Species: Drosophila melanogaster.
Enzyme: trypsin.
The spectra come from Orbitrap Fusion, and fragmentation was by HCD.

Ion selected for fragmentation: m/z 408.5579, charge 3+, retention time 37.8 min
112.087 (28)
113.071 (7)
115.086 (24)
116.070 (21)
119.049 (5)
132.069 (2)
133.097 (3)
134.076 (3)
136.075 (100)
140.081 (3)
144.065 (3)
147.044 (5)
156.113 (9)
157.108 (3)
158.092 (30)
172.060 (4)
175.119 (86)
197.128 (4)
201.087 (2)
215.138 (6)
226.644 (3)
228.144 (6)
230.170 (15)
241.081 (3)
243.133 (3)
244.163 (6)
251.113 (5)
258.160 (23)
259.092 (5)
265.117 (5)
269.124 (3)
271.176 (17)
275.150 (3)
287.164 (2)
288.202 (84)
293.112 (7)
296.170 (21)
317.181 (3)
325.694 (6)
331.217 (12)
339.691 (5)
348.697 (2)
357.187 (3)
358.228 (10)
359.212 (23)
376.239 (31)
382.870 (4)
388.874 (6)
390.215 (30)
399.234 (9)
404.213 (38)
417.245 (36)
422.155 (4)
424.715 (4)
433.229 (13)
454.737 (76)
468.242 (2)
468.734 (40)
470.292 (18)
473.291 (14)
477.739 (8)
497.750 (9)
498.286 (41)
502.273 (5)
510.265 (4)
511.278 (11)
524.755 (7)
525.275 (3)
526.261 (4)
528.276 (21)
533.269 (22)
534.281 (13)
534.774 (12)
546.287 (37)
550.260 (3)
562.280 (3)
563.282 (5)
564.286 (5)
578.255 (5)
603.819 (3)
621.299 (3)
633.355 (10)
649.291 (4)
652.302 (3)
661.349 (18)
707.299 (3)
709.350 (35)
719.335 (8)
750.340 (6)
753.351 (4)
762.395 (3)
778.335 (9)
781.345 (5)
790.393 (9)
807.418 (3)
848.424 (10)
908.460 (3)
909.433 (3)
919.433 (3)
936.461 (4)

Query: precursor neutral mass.
Using (m/z − 1.00728) × 3, the mass is 1222.652 Da.

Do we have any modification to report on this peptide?
Yes; a TMT 6/10/11-plex tag on the N-terminus.

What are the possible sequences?
[TMT6plex]-ERYEELR, 99%

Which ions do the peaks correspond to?
112.087 = R-NH3 immonium; 136.075 = Y immonium; 157.108 = y1-H2O; 158.092 = y1-NH3; 175.119 = y1; 215.138 = int(EL-CO); 230.170 = intact tag; 241.081 = int(EE-H2O); 243.133 = int(EL); 258.160 = b2++; 259.092 = int(EE); 265.117 = int(YE-CO); 271.176 = y2-NH3; 288.202 = y2; 293.112 = int(YE); 331.217 = a1; 339.691 = b3++; 359.212 = b1; 399.234 = y3-H2O; 404.213 = b4++; 417.245 = y3; 422.155 = int(YEE); 424.715 = y6-NH3++; 433.229 = y6++; 468.734 = b5++; 498.286 = b2-NH3; 525.275 = b6++; 528.276 = y4-H2O; 546.287 = y4; 578.255 = int(RYEE); 661.349 = b3-NH3; 709.350 = y5; 790.393 = b4-NH3; 807.418 = b4; 848.424 = y6-NH3; 908.460 = a5; 919.433 = b5-NH3; 936.461 = b5

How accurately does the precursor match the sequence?
The error is +0.8 ppm, given a calculated m/z of 408.5576.

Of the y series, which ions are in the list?
y1, y2, y3, y4, y5 and y6.

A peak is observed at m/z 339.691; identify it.
It is b3++ at m/z 339.691: the first 3 residues (ERY), charge 2+.

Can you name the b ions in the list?
b1, b2, b3, b4, b5 and b6.